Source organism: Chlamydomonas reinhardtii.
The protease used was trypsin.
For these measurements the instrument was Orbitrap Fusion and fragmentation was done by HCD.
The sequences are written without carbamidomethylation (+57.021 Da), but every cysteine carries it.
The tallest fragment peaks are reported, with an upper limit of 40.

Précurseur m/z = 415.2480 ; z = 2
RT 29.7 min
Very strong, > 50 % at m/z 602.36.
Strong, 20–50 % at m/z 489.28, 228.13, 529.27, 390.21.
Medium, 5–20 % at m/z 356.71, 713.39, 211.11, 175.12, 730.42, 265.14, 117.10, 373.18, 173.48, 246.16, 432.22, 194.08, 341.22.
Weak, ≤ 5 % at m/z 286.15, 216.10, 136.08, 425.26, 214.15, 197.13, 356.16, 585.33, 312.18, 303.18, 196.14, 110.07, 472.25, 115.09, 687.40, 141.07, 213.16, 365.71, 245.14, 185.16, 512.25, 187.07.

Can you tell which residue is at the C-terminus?
R, arginine.

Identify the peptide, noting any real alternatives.
VQIVSQR
Reliability: very high, 99%

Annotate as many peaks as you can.
y5	602.36
y4	489.28
b2	228.13
y3	390.21
y6-H2O++	356.71
y6-NH3	713.39
b2-NH3	211.11
y1	175.12
y6	730.42
y3-NH3	373.18
b3	341.22
y2-NH3	286.15
int(SQ)	216.10
y5-NH3	585.33
y2	303.18
y4-NH3	472.25
int(IV)	213.16
y6++	365.71
y4++	245.14
int(IV-CO)	185.16

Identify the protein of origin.
Magnesium-chelatase subunit ChlI, chloroplastic (CHLI, Q94FT3), residues 290 to 296 (other genes whose proteins hold it: 1).

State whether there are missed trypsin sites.
No, none.

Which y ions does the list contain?
y1, y2, y3, y4, y5 and y6.

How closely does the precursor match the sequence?
m/z calculated: 415.2482. Resulting error: -0.4 ppm.